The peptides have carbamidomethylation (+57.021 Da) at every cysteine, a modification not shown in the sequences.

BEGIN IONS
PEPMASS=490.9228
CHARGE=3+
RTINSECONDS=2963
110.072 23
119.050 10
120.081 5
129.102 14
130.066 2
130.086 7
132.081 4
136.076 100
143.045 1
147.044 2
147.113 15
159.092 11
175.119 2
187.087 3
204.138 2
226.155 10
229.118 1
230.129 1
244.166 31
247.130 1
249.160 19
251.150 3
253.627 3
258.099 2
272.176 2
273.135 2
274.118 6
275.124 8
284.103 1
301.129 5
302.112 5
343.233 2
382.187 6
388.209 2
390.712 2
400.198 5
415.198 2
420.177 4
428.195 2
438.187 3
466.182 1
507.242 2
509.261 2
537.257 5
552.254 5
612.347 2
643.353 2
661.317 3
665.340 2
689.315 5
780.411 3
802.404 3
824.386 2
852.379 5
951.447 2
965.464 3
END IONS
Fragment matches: 147.113 [y1 +K], 244.166 [y2 +P], 343.233 [y3 +V], 643.353 [y5 +HY], 780.411 [y6 +H], 390.712 [y6^2], 965.464 [b7], 129.102 [y1-18], 130.086 [y1-17], 226.155 [y2-18], 249.160 [a2], 229.118 [int LD], 247.130 [int HH-28], 251.150 [int IH], 273.135 [int HY-28], 274.118 [int DW-28], 275.124 [int HH], 301.129 [int HY], 302.112 [int DW], 388.209 [int IHH], 400.198 [int HYV], 415.198 [int LDW], 438.187 [int HHY], 537.257 [int HHYV], 552.254 [int DWIH], 110.072 [H immonium], 136.076 [Y immonium], 159.092 [W immonium]
Match: YLDWIHHYVPK
Match probability: 99%
Close rivals: -
Modifications: none | Molecular formula: C73H99N17O16 | Mass error: +0.7 ppm | Intensity explained: 79% | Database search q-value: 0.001 | Observed mass: 1469.747 Da

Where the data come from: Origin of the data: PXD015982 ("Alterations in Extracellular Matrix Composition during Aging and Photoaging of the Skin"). Species sampled: Homo sapiens. Sample conditions: material: skin, inner arm (sun-protected); extract: cellular fraction (NaCl/CHAPS). Proteins were proteolysed with trypsin. The peptides were measured on LTQ Orbitrap Velos.